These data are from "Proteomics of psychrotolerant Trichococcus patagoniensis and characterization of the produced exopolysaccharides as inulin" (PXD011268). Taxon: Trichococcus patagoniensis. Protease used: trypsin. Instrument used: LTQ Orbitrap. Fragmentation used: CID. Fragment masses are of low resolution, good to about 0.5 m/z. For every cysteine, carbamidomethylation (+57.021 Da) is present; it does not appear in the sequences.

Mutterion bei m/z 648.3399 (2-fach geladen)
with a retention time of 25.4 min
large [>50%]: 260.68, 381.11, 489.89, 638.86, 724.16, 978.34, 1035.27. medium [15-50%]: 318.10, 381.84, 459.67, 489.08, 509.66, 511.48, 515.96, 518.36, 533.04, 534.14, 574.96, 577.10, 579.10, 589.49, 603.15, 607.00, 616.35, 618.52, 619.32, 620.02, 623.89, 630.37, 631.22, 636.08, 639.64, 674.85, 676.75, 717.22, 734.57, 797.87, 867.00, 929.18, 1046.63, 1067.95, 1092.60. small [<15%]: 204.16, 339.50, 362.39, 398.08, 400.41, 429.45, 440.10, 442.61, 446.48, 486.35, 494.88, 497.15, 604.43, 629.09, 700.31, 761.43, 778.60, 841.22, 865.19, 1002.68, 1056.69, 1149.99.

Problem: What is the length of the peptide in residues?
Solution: 13 residues in total.

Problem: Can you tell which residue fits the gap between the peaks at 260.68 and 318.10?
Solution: With a residue mass of 57.02, glycine (G) matches the gap of 57.42.

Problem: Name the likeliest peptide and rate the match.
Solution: M(+15.99)LGPTGSGVLYGK
Estimated confidence: very strong, 99%

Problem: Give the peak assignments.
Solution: 638.86 prec-H2O²⁺; 1035.27 y11; 489.89 y10²⁺; 978.34 y10; 260.68 b2; 929.18 b10; 515.96 b5; 579.10 y5; 636.08 y6; 318.10 b3; 717.22 b8

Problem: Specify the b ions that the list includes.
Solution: b2, b3, b5, b8 and b10.